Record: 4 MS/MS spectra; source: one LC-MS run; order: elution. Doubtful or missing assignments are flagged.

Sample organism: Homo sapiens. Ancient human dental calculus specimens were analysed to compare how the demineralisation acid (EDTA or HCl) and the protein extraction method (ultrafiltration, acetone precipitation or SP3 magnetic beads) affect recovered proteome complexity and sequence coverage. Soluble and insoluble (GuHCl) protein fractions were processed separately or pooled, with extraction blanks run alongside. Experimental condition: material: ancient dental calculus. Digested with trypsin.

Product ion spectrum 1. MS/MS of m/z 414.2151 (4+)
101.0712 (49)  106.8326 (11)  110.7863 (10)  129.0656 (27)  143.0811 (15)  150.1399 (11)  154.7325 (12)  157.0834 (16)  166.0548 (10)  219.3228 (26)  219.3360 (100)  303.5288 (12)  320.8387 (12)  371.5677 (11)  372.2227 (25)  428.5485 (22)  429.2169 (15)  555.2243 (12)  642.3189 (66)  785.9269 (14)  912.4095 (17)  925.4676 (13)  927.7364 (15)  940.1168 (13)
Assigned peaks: -
Best hit: unknown

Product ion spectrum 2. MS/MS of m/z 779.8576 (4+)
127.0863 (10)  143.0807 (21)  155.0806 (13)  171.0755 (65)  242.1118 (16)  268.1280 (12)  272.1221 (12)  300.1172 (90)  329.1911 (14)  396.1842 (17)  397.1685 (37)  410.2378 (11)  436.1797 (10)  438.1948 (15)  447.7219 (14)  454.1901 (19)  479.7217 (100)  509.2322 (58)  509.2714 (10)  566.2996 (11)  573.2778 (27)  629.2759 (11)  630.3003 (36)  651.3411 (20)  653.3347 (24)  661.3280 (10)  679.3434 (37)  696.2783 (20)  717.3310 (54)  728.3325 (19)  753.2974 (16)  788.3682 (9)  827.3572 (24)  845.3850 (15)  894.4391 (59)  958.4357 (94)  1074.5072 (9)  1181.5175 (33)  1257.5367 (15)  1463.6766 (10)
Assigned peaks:
329.1911  y3+ +GPR
573.2778  y5+ +PM[+15.9949]
630.3003  y6+ +G
717.3310  y7+ +S
788.3682  y8+ +A
845.3850  y9+ +G
958.4357  y10+ +P[+15.9949]
479.7217  y10++
1257.5367  y13+ +P[+15.9949]GE
629.2759  y13++
827.3572  y17++
679.3434  b8+
1074.5072  b12+
1463.6766  b16+
566.2996  y6-CH4SO+
653.3347  y7-CH4SO+
894.4391  y10-CH4SO+
447.7219  y10-CH4SO++
661.3280  b8-H2O+
651.3411  a8+
127.0863  int GP-CO
143.0807  int P[+15.9949]G-CO
155.0806  int GP
171.0755  int P[+15.9949]G
242.1118  int P[+15.9949]GA
268.1280  int P[+15.9949]GP
300.1172  int GEP[+15.9949]
396.1842  int P[+15.9949]GPQ
397.1685  int P[+15.9949]PGE
438.1948  int P[+15.9949]GPP[+15.9949]G
454.1901  int PGEP[+15.9949]G
509.2322  int P[+15.9949]GPP[+15.9949]GA
Best hit: GLP[+15.9949]GPP[+15.9949]GAP[+15.9949]GPQGFQGP[+15.9949]PGEP[+15.9949]GEP[+15.9949]GASGPM[+15.9949]GPR (very weak, 30%); anything else (moderate, 70%)

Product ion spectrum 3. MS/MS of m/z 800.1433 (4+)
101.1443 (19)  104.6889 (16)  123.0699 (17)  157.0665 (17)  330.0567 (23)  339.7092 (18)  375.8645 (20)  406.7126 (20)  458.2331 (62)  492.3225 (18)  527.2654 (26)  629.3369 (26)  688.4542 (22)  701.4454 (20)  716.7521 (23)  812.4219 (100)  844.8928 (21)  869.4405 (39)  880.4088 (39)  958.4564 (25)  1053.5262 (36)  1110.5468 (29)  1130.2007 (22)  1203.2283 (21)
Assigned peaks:
458.2331  y4+
812.4219  y8+
406.7126  y8++
869.4405  y9+ +G
1053.5262  y11+ +PS
527.2654  y11++
1110.5468  y12+ +G
844.8928  b19++
880.4088  b20++ +A
958.4564  b22++ +VG
Best hit: GPSGPP[+15.9949]GPDGNKGEP[+15.9949]GVVGAVGTAGPSGPSGLPGER (very weak, 30%); anything else (moderate, 70%)

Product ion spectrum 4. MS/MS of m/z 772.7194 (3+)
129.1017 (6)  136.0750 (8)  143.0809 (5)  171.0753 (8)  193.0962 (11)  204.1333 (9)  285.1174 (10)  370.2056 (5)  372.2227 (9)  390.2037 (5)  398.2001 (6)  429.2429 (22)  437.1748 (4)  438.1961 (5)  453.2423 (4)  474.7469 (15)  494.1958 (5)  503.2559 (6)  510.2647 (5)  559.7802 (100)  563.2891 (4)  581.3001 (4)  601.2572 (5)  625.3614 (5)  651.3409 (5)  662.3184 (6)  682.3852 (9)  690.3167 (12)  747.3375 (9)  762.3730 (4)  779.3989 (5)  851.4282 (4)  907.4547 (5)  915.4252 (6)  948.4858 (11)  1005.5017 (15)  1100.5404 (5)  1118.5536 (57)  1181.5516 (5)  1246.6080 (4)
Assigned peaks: -
Best hit: unassigned